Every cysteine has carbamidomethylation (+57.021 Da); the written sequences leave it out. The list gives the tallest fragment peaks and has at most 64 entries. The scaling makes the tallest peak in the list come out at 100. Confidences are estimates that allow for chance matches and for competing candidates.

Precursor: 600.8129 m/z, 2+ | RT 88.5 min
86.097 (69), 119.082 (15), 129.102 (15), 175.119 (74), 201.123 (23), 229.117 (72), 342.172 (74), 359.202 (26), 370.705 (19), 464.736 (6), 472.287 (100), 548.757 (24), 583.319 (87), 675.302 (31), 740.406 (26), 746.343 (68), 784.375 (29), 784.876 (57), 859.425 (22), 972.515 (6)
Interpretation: VELLAGEQADR - near certain
Intensity explained: 43%
Protein: Uncharacterized protein (PP_4941, Q88D86)
Location: 116-126
Species: Pseudomonas putida
Measured neutral mass: 1199.611 Da
Stretches of unproven order: V1-E2, G6-D10
Ions assigned: y1 at 175.119, y6 at 675.302, y7 at 746.343, y8 at 859.425, y9 at 972.515, b2 at 229.117, a2 at 201.123, imm. L/I at 86.097

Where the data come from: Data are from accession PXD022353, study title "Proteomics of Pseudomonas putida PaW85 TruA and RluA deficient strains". The sample originates from Pseudomonas putida KT2440. For digestion, trypsin was used. Acquisition instrument: LTQ Orbitrap XL.